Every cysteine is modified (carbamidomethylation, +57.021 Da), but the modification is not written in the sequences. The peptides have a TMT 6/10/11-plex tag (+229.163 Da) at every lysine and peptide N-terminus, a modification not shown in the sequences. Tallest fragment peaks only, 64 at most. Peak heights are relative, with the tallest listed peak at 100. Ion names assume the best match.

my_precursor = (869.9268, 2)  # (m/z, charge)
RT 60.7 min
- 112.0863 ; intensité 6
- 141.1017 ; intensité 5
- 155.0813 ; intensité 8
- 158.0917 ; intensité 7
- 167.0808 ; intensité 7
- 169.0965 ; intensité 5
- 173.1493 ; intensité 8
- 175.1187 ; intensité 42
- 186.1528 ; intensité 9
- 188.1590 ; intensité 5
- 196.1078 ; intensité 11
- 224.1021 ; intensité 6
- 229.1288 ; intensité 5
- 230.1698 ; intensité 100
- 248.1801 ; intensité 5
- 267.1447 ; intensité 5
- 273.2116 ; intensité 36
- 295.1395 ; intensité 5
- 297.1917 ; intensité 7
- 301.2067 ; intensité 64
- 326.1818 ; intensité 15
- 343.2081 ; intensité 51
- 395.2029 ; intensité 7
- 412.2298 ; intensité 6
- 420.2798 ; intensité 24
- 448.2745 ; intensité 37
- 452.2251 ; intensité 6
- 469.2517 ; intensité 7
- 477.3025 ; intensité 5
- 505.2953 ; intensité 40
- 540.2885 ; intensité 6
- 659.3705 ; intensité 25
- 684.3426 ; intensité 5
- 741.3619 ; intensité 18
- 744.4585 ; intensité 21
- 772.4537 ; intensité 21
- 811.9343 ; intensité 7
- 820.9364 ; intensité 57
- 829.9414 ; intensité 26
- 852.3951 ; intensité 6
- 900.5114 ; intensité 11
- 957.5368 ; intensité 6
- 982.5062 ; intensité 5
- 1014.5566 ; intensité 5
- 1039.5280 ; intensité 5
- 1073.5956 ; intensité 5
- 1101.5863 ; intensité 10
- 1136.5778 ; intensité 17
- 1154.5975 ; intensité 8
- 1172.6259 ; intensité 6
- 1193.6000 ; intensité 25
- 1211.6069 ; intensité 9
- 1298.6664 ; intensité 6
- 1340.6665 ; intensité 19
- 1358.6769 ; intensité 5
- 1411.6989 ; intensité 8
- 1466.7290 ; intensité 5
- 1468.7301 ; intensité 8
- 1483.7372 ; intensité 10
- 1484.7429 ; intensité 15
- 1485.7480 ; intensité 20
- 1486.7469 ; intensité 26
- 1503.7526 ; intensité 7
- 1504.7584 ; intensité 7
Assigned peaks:
- 175.1187: y1
- 343.2081: y3
- 301.2067: b1
- 448.2745: b2
- 505.2953: b3
- 659.3705: b5
- 772.4537: b6
- 900.5114: b7
- 957.5368: b8
- 1014.5566: b9
- 1101.5863: b10
- 1172.6259: b11
- 158.0917: y1-NH3
- 229.1288: y2-NH3
- 326.1818: y3-NH3
- 412.2298: y4-H3PO4
- 469.2517: y5-H3PO4
- 540.2885: y6-H3PO4
- 684.3426: y8-H3PO4
- 741.3619: y9-H3PO4
- 982.5062: y11-H3PO4
- 1039.5280: y12-H3PO4
- 1136.5778: y13-H3PO4
- 1193.6000: y14-H3PO4
- 1340.6665: y15-H3PO4
- 1298.6664: b13-H3PO4
- 273.2116: a1
- 420.2798: a2
- 477.3025: a3
- 744.4585: a6
- 1073.5956: a10
- 820.9364: parent-H3PO4++
- 141.1017: PA-CO internal
- 155.0813: GP internal
- 169.0965: PA internal
- 112.0863: Imm-R-NH3
- 230.1698: intact tag
Best match: AFGPGLQGGSAGS(ph)PAR
P(correct): 0.99
Calculated mass: 1737.8402 Da | Mass error: -0.7 ppm | Bonds covered: 12 of 15 | Organism: Homo sapiens | Stretches of unproven order: P4-G5, G12-S13, P14-A15

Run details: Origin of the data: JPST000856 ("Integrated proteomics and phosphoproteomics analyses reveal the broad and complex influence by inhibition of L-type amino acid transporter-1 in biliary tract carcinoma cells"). The sample material stems from Homo sapiens. Conditions of this sample: strain: HuCCT1; material: biliary tract cancer cells; extract: IMAC phosphopeptide enrichment. Digestion was done with trypsin. These spectra were measured on Q Exactive.